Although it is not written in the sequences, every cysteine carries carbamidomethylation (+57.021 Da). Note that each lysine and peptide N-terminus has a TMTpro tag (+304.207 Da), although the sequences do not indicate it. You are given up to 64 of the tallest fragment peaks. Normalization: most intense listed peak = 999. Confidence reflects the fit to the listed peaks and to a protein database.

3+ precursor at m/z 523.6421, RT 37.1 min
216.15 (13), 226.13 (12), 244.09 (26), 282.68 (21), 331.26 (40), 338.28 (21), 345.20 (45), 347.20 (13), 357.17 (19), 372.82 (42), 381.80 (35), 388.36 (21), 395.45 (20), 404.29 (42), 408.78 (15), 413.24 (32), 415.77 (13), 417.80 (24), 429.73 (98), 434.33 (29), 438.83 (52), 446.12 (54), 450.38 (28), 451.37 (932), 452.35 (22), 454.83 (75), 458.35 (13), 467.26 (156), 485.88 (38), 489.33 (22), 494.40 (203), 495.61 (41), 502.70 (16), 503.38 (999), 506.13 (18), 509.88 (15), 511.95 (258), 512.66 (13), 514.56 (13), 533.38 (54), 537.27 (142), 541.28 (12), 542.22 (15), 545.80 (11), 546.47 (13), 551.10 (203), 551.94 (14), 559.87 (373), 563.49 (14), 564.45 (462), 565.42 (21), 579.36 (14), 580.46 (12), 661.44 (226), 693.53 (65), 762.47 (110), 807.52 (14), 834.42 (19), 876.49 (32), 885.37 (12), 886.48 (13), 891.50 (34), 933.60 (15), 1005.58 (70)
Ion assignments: y1 +K (451.37), y2 +L (564.45), y3 +E (693.53), y4 +N (807.52), y4++ (404.29), y5++ +T (454.83), b2 +EV (533.38), b3 +Q (661.44), b4 +T (762.47), b4++ (381.80), b5 +N (876.49), b5++ (438.83), b6 +E (1005.58), b6++ (503.38), b7++ +L (559.87), b4-H2O++ (372.82), b5-H2O++ (429.73), b6-H2O++ (494.40), b7-H2O++ (551.10), y1 isotope (452.35), y2 isotope (565.42)
Candidate peptides:
#1 EVQTNELK, 0.99
Cleavages seen: 6 of 7
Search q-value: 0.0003
Protein's organism: Homo sapiens
Stretches of unproven order: E1-V2

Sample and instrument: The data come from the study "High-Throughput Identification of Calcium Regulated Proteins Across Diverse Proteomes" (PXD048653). Sampled organism(s): Homo sapiens. Peptides were produced with trypsin as the protease. Fragmentation by CID; spectra measured on Orbitrap Eclipse. Low-resolution MS/MS; allow 0.5 m/z on fragment masses.